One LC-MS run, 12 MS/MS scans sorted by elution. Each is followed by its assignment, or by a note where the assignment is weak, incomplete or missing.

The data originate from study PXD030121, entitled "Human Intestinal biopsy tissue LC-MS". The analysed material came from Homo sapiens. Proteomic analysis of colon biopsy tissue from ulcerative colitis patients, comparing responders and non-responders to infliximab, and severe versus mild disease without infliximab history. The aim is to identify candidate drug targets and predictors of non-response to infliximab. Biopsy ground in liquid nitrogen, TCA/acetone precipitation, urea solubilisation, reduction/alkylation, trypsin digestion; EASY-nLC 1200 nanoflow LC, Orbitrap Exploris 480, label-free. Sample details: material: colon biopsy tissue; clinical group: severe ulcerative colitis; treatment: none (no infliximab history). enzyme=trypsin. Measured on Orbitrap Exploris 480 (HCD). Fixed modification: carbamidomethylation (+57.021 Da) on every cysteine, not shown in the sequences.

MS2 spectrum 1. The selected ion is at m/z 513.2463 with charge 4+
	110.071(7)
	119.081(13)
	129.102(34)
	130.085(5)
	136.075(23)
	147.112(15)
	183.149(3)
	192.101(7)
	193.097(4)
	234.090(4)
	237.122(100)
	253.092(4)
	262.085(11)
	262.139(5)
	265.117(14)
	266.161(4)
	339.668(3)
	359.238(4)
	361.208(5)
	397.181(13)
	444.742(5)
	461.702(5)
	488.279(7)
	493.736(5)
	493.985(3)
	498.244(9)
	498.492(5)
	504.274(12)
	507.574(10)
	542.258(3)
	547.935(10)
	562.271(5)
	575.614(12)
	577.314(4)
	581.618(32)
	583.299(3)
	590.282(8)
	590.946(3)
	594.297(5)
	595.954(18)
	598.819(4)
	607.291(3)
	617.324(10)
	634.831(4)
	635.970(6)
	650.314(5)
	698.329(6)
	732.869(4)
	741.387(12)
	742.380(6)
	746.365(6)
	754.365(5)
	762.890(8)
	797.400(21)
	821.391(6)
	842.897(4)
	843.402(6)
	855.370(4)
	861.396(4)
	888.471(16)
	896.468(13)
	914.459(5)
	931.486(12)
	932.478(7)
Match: none found

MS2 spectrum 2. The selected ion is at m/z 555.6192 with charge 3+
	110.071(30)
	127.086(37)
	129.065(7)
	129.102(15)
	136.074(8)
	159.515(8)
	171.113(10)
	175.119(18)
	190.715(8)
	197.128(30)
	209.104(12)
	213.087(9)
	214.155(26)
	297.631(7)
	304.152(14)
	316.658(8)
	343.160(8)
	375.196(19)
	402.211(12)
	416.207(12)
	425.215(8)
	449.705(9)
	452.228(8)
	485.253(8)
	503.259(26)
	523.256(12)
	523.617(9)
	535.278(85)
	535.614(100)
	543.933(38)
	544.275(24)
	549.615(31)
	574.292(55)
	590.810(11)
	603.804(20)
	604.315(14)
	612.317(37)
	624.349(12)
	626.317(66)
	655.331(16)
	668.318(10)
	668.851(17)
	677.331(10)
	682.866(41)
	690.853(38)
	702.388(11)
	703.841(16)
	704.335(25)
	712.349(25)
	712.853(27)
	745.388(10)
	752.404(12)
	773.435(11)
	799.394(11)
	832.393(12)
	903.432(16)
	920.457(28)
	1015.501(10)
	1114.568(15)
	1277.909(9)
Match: QLAEAHAQAK[Carbamyl]AQAER [probable]
Modifications: carbamylation on K10 | Theoretical neutral mass: 1663.8390 Da | Backbone bonds with an ion: 8 of 14 | Protein: Plectin (PLEC, Q15149) | Position in protein: 1511-1525 | Order taken from the database: Q1-L2, A3-E4, A5-Q8, A13-E14
Annotation: 175.119 is y1+ +R, 375.196 is y3+ +AE, 503.259 is y4+ +Q, 574.292 is y5+ +A, 745.388 is y6+ +K[Carbamyl], 612.317 is y11++, 712.349 is y13++ +AE, 425.215 is b8++, 920.457 is b9+ +A, 485.253 is y4-H2O+, 799.394 is y7-NH3+, 603.804 is y11-NH3++, 668.318 is y12-NH3++, 703.841 is y13-NH3++, 316.658 is b6-H2O++, 704.335 is b7-NH3+, 832.393 is b8-NH3+, 416.207 is b8-H2O++, 903.432 is b9-NH3+, 452.228 is b9-NH3++, 214.155 is a2+, 549.615 is p-H2O+++, 110.071 is Imm-H, 712.853 is y13++ isotope

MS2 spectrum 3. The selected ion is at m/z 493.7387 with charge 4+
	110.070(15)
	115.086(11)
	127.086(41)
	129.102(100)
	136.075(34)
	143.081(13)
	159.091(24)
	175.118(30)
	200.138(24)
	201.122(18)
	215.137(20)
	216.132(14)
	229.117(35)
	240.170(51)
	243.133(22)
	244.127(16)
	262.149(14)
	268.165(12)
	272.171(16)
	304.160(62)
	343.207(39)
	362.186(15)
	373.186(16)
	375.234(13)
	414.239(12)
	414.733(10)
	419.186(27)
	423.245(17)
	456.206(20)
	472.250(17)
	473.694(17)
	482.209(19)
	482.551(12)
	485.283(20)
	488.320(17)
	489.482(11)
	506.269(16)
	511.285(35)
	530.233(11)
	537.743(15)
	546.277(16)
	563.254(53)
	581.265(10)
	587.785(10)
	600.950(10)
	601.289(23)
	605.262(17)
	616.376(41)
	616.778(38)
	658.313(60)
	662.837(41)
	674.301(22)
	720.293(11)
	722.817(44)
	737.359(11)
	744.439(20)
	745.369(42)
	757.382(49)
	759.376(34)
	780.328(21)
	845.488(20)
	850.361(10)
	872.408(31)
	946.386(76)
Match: no peptide assigned

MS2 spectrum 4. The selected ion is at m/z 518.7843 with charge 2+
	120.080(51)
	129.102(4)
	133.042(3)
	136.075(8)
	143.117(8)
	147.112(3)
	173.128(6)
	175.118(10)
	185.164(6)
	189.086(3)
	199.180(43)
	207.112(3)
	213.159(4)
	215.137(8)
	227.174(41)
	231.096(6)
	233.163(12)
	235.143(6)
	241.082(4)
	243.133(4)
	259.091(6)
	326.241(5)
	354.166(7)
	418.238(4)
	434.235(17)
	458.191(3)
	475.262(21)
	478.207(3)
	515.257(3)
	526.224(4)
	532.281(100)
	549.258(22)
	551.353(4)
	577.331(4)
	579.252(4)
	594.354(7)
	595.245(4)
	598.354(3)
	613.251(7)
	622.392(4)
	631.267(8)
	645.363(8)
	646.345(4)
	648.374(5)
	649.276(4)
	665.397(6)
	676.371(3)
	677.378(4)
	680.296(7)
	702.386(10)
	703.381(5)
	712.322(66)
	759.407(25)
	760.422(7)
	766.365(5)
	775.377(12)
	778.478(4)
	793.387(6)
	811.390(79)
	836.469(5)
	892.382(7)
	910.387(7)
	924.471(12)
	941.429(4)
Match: EELAYLK[Carbamyl]K [outside chance]
Annotation: 147.112 is y1+ +K, 594.354 is y4+ +YLK[Carbamyl], 665.397 is y5+ +A, 778.478 is y6+ +L, 259.091 is b2+ +EE, 129.102 is y1-H2O+, 577.331 is y4-NH3+, 648.374 is y5-NH3+, 241.082 is b2-H2O+, 354.166 is b3-H2O+, 231.096 is a2+, 136.075 is Imm-Y

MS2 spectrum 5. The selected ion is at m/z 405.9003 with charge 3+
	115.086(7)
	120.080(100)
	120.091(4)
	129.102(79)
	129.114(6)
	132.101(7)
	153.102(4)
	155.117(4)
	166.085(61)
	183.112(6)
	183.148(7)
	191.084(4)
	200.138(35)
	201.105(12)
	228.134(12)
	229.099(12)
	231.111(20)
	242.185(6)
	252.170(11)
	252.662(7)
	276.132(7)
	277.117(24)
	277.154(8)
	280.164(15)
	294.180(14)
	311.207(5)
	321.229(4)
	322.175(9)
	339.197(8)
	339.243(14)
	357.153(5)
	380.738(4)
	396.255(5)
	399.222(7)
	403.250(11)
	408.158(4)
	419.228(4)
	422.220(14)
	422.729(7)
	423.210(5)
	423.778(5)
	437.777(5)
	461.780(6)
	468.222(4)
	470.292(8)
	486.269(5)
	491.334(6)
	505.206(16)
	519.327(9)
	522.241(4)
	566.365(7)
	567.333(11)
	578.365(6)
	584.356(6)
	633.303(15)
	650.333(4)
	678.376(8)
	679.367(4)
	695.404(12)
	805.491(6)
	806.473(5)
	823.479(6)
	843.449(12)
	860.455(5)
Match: NLKPIKPMQF [secure]
Modifications: none | Theoretical neutral mass: 1214.6846 Da | Backbone bonds with an ion: 7 of 9 | Order taken from the database: N1-L2, P4-I5
Annotation: 166.085 is y1+ +F, 522.241 is y4+ +PMQ, 650.333 is y5+ +K, 860.455 is y7+ +PI, 228.134 is b2+ +NL, 566.365 is b5+ +KPI, 396.255 is b7++ +KP, 461.780 is b8++ +M, 276.132 is y2-H2O+, 277.117 is y2-NH3+, 408.158 is y3-NH3+, 505.206 is y4-NH3+, 633.303 is y5-NH3+, 843.449 is y7-NH3+, 422.220 is y7-NH3++, 486.269 is y8-NH3++, 339.197 is b3-NH3+, 200.138 is a2+, 201.105 is int PM-CO, 229.099 is int PM, 242.185 is int LK, 567.333 is int PIKPM, 120.080 is Imm-F

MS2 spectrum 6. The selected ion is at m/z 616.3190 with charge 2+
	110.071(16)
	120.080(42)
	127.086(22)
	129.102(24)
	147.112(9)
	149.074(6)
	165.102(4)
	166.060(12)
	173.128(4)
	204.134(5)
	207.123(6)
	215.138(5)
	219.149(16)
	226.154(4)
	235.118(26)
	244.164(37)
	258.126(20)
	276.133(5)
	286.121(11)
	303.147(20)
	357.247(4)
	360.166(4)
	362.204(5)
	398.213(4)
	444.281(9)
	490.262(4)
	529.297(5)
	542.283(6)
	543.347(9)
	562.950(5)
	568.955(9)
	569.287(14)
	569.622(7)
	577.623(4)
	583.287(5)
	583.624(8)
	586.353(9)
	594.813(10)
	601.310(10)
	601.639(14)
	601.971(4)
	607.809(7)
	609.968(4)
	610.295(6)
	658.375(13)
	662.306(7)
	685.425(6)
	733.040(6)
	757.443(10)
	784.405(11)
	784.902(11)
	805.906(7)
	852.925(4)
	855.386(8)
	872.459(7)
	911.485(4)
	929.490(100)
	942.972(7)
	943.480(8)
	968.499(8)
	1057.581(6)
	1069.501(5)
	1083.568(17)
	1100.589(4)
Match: MK[Carbamyl]GDVDVSLPK [probable]
Modifications: carbamylation on K2 | Theoretical neutral mass: 1230.6278 Da | Backbone bonds with an ion: 10 of 10 | Protein: Neuroblast differentiation-associated protein AHNAK (AHNAK, Q09666) | Position in protein: 4143-4153 | Order taken from the database: none
Annotation: 147.112 is y1+ +K, 244.164 is y2+ +P, 357.247 is y3+ +L, 444.281 is y4+ +S, 543.347 is y5+ +V, 658.375 is y6+ +D, 757.443 is y7+ +V, 872.459 is y8+ +D, 929.490 is y9+ +G, 1100.589 is y10+ +K[Carbamyl], 303.147 is b2+ +MK[Carbamyl], 360.166 is b3+ +G, 129.102 is y1-H2O+, 226.154 is y2-H2O+, 911.485 is y9-H2O+, 1083.568 is y10-NH3+, 542.283 is y10-NH3++, 286.121 is b2-NH3+, 607.809 is p-NH3++

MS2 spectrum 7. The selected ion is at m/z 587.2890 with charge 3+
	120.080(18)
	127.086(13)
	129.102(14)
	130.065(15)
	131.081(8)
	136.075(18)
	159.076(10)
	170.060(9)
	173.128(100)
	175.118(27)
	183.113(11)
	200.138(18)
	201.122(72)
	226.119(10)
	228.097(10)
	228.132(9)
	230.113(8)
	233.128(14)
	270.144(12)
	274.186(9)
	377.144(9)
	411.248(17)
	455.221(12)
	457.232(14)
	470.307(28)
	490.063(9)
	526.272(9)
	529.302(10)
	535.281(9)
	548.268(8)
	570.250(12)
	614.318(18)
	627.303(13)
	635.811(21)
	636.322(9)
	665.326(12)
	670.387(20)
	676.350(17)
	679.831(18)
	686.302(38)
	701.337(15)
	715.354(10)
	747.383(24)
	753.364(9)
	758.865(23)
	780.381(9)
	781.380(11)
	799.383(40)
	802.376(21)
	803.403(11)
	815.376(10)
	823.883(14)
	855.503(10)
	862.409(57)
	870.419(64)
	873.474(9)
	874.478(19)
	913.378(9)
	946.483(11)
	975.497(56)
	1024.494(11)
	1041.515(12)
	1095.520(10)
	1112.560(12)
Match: LSSAMSAAK[Carbamyl]AICDHVR [probable]
Modifications: carbamylation on K9 | Theoretical neutral mass: 1758.8505 Da | Backbone bonds with an ion: 13 of 15 | Protein: Malate dehydrogenase, cytoplasmic (MDH1, P40925) | Position in protein: 240-255 | Order taken from the database: S3-A4, S6-A7
Annotation: 175.118 is y1+ +R, 274.186 is y2+ +V, 411.248 is y3+ +H, 526.272 is y4+ +D, 686.302 is y5+ +C, 799.383 is y6+ +I, 870.419 is y7+ +A, 1041.515 is y8+ +K[Carbamyl], 1112.560 is y9+ +A, 635.811 is y11++ +SA, 701.337 is y12++ +M, 780.381 is y14++ +SA, 823.883 is y15++ +S, 201.122 is b2+ +LS, 781.380 is y6-H2O+, 1024.494 is y8-NH3+, 1095.520 is y9-NH3+, 548.268 is y9-NH3++, 627.303 is y11-NH3++, 815.376 is y15-NH3++, 183.113 is b2-H2O+, 270.144 is b3-H2O+, 173.128 is a2+, 131.081 is int SA-CO, 159.076 is int SA, 230.113 is int SAA, 377.144 is int SSAM

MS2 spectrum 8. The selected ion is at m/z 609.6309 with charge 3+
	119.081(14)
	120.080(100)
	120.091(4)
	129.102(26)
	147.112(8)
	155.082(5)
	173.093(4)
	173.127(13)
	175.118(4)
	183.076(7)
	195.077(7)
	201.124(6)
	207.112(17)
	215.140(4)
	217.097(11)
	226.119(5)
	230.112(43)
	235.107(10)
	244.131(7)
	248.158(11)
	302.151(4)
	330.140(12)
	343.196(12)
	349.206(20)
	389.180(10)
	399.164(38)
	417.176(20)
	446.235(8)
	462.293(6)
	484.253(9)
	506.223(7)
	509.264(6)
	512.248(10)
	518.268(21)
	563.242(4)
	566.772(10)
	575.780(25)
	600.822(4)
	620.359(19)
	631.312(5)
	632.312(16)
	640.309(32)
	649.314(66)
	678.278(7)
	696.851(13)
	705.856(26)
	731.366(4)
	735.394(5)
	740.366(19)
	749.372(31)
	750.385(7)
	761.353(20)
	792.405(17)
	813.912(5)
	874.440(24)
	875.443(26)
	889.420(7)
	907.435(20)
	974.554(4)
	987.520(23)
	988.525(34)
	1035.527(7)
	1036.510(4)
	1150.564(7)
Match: EAFS[Dehydrated]LFDKDGDGTITTK [favoured] / E[Dehydrated]AFSLFDKDGDGTITTK [outside chance]
Protein: Calmodulin-1 (CALM1, P0DP23) | Position in protein: 15-31
Annotation (top candidate): 147.112 is y1+ +K, 248.158 is y2+ +T, 349.206 is y3+ +T, 462.293 is y4+ +I, 620.359 is y6+ +GT, 792.405 is y8+ +GD, 907.435 is y9+ +D, 1035.527 is y10+ +K, 518.268 is y10++, 1150.564 is y11+ +D, 575.780 is y11++, 649.314 is y12++ +F, 705.856 is y13++ +L, 740.366 is y14++ +S[Dehydrated], 417.176 is b4+, 129.102 is y1-H2O+, 889.420 is y9-H2O+, 509.264 is y10-H2O++, 566.772 is y11-H2O++, 640.309 is y12-H2O++, 696.851 is y13-H2O++, 731.366 is y14-H2O++, 183.076 is b2-H2O+, 330.140 is b3-H2O+, 399.164 is b4-H2O+, 512.248 is b5-H2O+, 173.093 is a2+, 389.180 is a4+, 215.140 is int TI, 217.097 is int FS[Dehydrated], 506.223 is int FDKD, 120.080 is Imm-F

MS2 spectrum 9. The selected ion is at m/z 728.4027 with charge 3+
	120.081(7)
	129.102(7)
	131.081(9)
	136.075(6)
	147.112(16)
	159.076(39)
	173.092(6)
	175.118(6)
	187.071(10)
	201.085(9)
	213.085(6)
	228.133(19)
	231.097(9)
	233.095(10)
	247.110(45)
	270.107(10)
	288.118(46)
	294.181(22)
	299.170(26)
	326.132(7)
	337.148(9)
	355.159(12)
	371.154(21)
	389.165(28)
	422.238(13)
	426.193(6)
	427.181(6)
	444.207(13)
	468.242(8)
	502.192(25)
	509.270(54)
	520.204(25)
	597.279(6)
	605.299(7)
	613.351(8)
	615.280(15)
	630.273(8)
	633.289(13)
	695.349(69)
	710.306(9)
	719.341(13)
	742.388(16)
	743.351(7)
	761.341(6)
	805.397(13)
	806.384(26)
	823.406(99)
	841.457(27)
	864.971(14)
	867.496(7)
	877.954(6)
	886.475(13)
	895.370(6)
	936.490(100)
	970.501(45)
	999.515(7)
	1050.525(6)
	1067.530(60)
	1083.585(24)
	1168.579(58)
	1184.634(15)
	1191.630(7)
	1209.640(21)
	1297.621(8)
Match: no reliable match

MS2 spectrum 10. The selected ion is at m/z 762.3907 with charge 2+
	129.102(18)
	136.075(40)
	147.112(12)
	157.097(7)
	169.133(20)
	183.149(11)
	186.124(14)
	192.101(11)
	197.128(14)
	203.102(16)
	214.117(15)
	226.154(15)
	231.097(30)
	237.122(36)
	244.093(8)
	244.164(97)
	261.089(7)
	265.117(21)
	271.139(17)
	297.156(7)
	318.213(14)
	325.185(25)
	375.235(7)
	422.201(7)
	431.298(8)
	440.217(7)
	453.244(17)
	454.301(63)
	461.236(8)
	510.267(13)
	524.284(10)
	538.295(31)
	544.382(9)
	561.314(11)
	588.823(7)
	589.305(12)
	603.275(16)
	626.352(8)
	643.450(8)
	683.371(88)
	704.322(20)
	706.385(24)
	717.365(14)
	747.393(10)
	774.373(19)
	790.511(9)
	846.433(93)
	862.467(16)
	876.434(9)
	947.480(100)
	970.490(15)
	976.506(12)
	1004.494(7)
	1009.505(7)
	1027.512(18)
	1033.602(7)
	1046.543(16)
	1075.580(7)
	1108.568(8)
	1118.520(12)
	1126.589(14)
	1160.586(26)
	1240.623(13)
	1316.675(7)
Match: TEMENEFVLIK[Carbamyl]K [uncertain]
Annotation: 147.112 is y1+ +K, 318.213 is y2+ +K[Carbamyl], 431.298 is y3+ +I, 544.382 is y4+ +L, 643.450 is y5+ +V, 790.511 is y6+ +F, 1033.602 is y8+ +NE, 231.097 is b2+ +TE, 129.102 is y1-H2O+, 203.102 is a2+

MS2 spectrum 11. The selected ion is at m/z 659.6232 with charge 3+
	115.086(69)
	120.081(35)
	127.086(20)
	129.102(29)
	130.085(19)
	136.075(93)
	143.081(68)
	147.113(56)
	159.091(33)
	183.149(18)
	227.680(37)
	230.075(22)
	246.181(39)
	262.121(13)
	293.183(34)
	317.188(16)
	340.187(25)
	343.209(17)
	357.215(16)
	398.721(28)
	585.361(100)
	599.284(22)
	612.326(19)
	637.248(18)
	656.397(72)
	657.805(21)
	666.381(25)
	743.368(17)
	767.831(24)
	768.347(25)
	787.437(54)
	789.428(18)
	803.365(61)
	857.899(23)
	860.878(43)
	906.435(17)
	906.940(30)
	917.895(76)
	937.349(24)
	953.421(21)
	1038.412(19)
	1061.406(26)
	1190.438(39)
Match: AANDAGYFNDEMAPIEVK, carrying a sodium ion in place of a proton (+21.982 Da) at an undetermined site [probable]
Protein: 3-ketoacyl-CoA thiolase, mitochondrial (ACAA2, P42765) | Position in protein: 192-209
Annotation: 147.113 is y1+ +K, 246.181 is y2+ +V, 585.361 is y5+ +PIE, 293.183 is y5++, 656.397 is y6+ +A, 787.437 is y7+ +M, 657.805 is y11++, 803.365 is y14++ +AGY, 860.878 is y15++ +D, 917.895 is y16++ +N, 953.421 is y17++ +A, 143.081 is b2+ +AA, 1061.406 is b10+, 1190.438 is b11+ +E, 129.102 is y1-H2O+, 130.085 is y1-NH3+, 357.215 is y3-H2O+, 115.086 is a2+, 230.075 is int ND, 340.187 is int PIE, 120.081 is Imm-F, 136.075 is Imm-Y

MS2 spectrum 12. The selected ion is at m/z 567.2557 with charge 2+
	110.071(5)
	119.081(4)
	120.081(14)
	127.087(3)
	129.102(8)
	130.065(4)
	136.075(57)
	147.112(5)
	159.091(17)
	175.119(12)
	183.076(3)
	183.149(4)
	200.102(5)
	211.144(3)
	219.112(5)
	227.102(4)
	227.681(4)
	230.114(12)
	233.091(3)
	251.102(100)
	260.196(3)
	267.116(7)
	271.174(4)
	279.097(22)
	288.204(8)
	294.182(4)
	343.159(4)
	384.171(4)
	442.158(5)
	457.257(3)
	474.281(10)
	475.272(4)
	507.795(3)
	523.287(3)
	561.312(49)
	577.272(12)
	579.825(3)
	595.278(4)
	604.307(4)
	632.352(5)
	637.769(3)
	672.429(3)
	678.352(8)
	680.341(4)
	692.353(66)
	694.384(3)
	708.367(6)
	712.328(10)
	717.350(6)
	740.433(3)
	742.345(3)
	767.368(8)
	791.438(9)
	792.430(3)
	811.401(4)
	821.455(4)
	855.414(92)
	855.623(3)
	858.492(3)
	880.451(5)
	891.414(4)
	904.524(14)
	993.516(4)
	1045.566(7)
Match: DYYMSWIR [secure]
Modifications: none | Theoretical neutral mass: 1132.5012 Da | Backbone bonds with an ion: 6 of 7 | Protein: Immunoglobulin heavy variable 3-11 (IGHV3-11, P01762) | Position in protein: 50-57 | Order taken from the database: D1-Y2
Annotation: 175.119 is y1+ +R, 288.204 is y2+ +I, 474.281 is y3+ +W, 561.312 is y4+ +S, 692.353 is y5+ +M, 855.414 is y6+ +Y, 279.097 is b2+ +DY, 442.158 is b3+ +Y, 271.174 is y2-NH3+, 457.257 is y3-NH3+, 251.102 is a2+, 136.075 is Imm-Y, 159.091 is Imm-W